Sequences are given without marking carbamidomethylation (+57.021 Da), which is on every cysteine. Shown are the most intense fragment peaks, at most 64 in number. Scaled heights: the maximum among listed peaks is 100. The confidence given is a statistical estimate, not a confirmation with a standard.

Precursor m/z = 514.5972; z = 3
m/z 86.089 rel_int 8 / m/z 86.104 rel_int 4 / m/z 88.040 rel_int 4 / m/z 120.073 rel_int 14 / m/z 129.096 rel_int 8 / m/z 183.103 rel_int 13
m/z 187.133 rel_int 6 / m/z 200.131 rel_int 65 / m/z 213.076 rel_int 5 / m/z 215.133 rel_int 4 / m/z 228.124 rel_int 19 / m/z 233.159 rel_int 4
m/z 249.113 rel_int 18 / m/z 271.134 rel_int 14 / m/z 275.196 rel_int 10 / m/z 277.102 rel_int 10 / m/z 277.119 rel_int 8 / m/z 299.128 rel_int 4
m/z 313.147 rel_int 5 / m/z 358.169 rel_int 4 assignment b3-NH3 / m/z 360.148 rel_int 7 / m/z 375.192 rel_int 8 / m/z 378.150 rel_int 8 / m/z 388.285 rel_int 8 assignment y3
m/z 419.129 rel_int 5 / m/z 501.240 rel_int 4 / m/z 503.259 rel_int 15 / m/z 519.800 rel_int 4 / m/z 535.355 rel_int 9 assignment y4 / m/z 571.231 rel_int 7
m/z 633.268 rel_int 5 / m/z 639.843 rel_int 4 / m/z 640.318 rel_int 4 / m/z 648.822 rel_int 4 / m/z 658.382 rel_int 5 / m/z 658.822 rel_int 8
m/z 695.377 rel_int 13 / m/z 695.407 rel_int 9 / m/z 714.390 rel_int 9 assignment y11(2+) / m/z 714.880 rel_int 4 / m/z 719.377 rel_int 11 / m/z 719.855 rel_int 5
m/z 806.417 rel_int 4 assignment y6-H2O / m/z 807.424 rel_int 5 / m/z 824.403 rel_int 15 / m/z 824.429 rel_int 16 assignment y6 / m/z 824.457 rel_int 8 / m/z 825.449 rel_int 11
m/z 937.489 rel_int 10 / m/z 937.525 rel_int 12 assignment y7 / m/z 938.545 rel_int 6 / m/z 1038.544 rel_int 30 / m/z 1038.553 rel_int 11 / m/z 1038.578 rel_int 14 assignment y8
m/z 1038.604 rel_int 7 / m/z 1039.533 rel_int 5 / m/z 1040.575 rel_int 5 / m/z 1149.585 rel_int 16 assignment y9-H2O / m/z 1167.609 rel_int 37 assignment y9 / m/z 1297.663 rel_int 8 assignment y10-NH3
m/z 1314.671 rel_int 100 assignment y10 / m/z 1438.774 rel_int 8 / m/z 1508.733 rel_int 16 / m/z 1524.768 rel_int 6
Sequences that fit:
* NLFETIECFLKK	0.99
Elemental formula: C71H112N16O20S
Precursor neutral mass: 1540.770 Da
Order not fixed by the main ion series: E7-C8, L10-K12

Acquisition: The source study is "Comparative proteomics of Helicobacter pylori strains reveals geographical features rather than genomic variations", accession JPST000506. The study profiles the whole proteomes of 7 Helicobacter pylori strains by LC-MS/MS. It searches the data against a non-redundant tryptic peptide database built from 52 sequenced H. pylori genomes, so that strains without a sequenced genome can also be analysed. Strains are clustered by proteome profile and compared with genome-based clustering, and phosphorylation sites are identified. Conditions of this sample: organism: Helicobacter pylori. Cleaved with trypsin.